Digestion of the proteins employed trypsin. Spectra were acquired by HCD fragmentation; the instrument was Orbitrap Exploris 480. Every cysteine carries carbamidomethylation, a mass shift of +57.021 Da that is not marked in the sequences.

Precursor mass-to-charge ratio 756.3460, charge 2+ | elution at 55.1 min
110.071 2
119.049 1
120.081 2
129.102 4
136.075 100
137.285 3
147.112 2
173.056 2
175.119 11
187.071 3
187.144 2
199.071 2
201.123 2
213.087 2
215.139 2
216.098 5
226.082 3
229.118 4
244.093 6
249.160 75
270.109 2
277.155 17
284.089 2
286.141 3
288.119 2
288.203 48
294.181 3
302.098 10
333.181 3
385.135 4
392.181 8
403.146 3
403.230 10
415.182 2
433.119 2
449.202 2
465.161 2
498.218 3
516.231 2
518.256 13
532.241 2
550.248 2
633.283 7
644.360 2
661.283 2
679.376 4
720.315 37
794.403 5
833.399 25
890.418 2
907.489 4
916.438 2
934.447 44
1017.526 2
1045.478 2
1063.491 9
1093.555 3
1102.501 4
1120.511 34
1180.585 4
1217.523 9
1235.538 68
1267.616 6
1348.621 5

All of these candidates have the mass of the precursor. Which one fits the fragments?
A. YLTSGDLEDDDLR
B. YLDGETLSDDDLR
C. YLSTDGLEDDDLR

The answer is B. Matched b and y ions: 8 for A, 15 for B and 8 for C.

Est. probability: 0.99
Assigned peaks:
| m/z | ion |
|---|---|
| 136.075 | imm(Y) |
| 173.056 | int DG |
| 175.119 | y(1) |
| 187.071 | int GE |
| 187.144 | int TL-CO |
| 201.123 | int LS |
| 215.139 | int TL |
| 229.118 | int LD |
| 249.160 | a(2) |
| 270.109 | int GET-H2O |
| 277.155 | b(2) |
| 284.089 | int DGE-H2O |
| 286.141 | int LDG |
| 288.119 | int GET |
| 288.203 | y(2) |
| 302.098 | int DGE |
| 392.181 | b(3) |
| 403.146 | int DGET |
| 403.230 | y(3) |
| 415.182 | int LDGE |
| 433.119 | int SDDD |
| 449.202 | b(4) |
| 518.256 | y(4) |
| 633.283 | y(5) |
| 661.283 | b(6)-H2O |
| 720.315 | y(6) |
| 833.399 | y(7) |
| 916.438 | y(8)-H2O |
| 934.447 | y(8) |
| 1045.478 | y(9)-H2O |
| 1063.491 | y(9) |
| 1102.501 | y(10)-H2O |
| 1120.511 | y(10) |
| 1217.523 | y(11)-H2O |
| 1235.538 | y(11) |
| 1348.621 | y(12) |